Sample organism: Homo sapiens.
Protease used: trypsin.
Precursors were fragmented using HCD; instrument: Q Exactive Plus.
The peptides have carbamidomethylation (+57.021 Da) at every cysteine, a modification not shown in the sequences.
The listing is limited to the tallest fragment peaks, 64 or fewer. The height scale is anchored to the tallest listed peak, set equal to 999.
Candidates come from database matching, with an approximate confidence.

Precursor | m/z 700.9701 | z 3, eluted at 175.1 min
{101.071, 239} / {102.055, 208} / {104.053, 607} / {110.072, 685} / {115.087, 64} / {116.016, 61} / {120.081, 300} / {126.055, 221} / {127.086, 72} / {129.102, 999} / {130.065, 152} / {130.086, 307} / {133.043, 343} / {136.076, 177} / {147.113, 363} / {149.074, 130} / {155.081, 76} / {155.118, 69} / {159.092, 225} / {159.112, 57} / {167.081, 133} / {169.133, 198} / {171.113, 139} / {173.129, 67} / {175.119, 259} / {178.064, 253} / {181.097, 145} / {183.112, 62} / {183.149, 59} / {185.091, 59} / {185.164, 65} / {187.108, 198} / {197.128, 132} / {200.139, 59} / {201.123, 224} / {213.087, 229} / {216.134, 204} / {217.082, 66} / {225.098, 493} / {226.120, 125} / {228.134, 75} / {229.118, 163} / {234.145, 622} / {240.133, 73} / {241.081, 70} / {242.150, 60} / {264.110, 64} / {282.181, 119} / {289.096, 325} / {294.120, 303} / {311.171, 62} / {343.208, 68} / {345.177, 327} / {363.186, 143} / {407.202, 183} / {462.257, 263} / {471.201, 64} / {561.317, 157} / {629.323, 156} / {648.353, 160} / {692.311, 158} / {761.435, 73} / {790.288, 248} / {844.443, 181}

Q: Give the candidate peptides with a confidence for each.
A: SHS[Phospho]LGNNMMCQLSVVESK
Conf.: 0.95
Competing matches: S[Phospho]HSLGNNMMCQLSVVESK, probability 0.05

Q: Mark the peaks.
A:
* 101.071 = immonium Q
* 102.055 = immonium E
* 104.053 = immonium M
* 110.072 = immonium H
* 129.102 = y1-H2O
* 130.086 = y1-NH3
* 133.043 = immonium C(cam)
* 147.113 = y1
* 159.112 = internal SV-CO
* 171.113 = internal LG
* 173.129 = internal LS-CO
* 183.112 = internal LS-H2O
* 187.108 = internal SV
* 201.123 = internal LS
* 216.134 = y2-H2O
* 217.082 = internal ES
* 225.098 = b2
* 229.118 = internal VE
* 234.145 = y2
* 242.150 = internal QL
* 289.096 = internal CQ
* 294.120 = b3-H3PO4
* 345.177 = y3-H2O
* 363.186 = y3
* 407.202 = b4-H3PO4
* 462.257 = y4
* 561.317 = y5
* 648.353 = y6
* 692.311 = b7-H3PO4
* 761.435 = y7
* 790.288 = b7

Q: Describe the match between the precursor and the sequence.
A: Taking 700.9686 as the calculated m/z, the error equals +2.2 ppm.

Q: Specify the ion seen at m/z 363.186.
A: mz=363.186; ion=y3; description=the last 3 residues (ESK), charge 1+

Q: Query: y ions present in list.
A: y1, y2, y3, y4, y5, y6 and y7.

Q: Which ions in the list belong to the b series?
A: b2 and b7.